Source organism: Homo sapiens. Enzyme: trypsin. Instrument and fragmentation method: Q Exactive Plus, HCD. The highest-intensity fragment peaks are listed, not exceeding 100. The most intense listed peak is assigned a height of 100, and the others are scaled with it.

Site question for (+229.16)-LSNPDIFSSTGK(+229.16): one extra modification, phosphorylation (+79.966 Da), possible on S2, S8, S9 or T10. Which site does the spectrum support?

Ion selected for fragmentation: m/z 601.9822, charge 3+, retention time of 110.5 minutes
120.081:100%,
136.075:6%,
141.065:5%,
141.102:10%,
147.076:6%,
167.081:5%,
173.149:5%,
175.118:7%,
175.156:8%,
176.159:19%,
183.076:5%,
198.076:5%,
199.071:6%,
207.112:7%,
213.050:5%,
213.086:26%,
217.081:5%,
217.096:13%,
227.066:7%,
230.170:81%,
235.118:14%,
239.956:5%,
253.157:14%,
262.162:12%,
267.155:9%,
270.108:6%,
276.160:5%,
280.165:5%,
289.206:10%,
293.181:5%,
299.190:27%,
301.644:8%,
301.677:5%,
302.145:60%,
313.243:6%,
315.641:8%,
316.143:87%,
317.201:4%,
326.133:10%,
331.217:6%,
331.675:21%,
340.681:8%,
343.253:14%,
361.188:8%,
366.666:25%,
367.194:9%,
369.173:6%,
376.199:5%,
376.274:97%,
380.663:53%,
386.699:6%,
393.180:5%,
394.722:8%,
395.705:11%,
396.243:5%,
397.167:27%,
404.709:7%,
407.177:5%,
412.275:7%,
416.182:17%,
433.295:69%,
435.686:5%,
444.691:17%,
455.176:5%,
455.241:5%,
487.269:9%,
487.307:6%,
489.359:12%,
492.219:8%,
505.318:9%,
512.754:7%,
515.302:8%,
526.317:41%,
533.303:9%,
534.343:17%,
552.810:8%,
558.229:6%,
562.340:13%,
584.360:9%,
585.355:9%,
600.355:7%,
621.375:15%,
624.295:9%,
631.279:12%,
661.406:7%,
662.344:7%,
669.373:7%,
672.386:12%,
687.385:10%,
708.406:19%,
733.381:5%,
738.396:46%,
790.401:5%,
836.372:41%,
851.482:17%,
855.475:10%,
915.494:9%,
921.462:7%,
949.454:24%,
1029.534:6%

On the basis of y5 at 708.406, b5 at 836.372 and b6 at 949.454, the site that fits is S2, not S8. A fit to y5 at 708.406, b5 at 836.372 and b6 at 949.454 is obtained with S2 and not with S9. y5 at 708.406, b5 at 836.372 and b6 at 949.454 can be explained by S2 but not by T10. It sits on S2: (+229.16)-LS(+79.97)NPDIFSSTGK(+229.16).

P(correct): 0.99
Peaks accounted for: 120.081 imm(F), 376.274 y1, 230.170 whole tag, 433.295 y2, 738.396 b5-H3PO4, 526.317 b3-H3PO4, 836.372 b5, 949.454 b6, 708.406 y5, 534.343 y3, 851.482 b6-H3PO4, 621.375 y4, 343.253 b1, 855.475 y6, 624.295 b3, 412.275 b2-H3PO4, 921.462 a6